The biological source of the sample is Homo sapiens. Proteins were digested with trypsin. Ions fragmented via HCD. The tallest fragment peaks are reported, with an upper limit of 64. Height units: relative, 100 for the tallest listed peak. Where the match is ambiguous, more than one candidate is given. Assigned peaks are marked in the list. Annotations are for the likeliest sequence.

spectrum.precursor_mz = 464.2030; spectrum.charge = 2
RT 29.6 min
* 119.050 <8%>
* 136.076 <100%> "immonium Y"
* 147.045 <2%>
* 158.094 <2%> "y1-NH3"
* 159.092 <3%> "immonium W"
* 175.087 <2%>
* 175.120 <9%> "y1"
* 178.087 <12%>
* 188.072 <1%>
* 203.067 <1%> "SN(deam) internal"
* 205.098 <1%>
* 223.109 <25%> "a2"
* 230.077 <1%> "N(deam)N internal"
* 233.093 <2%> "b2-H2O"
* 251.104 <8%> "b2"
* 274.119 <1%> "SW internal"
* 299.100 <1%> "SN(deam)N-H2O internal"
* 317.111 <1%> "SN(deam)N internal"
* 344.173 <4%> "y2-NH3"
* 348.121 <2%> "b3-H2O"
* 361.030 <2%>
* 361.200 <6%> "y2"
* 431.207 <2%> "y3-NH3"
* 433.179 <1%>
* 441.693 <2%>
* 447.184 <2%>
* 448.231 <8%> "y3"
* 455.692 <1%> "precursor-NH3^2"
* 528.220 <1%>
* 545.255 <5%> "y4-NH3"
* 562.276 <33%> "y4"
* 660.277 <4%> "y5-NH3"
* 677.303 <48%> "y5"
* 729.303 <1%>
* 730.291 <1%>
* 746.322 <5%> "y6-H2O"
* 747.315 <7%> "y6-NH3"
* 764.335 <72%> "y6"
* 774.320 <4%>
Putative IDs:
1) YSN(deam)NSWR | 99%
Modifications: deamidation on N3
Formula: C40H54N12O14
Calculated mass: 926.3882 Da
Share of listed intensity explained: 90%
Source protein: Transforming growth factor beta-1 proprotein (TGFB1, P01137)
Residues: 174-180
Protein's organism: Homo sapiens
Observed mass: 926.391 Da
Order not shown by the fragments: none